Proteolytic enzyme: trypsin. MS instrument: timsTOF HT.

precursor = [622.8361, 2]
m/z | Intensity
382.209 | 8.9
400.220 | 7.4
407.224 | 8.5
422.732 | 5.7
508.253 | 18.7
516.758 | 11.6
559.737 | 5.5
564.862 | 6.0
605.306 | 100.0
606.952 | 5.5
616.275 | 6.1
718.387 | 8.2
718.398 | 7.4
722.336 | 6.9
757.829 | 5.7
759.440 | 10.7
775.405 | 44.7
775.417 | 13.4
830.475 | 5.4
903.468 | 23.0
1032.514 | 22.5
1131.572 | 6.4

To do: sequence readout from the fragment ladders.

In neutral form, the 2+ precursor at m/z 622.8361 has a mass of 1243.658 Da.

y fragments, read from the C-terminus, starting with one water and one proton (19.018):
y 508.253: +489.235 = a stretch that the mass alone does not identify
y 605.306: +97.053 = P
y 718.387: +113.081 = L/I
y 775.405: +57.018 = G
y 903.468: +128.063 = Q
y 1032.514: +129.046 = E
y 1131.572: +99.058 = V
Delta mass, final y ion to intact peptide (MH+): 113.09 = L/I

Partial sequence: LVEQGLP(489.235 Da). Read L as L or I.

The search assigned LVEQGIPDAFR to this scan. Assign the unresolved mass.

DAFR accounts for the 489.235 gap (calc. 489.234).
Total: 1243.656 Da calculated, 1243.658 Da from the precursor.

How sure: 0.99
Peak annotations:
- 508.25: y4
- 516.76: y9 2+
- 605.31: y5
- 718.39: y6
- 775.41: y7
- 903.47: y8
- 1032.51: y9
- 1131.57: y10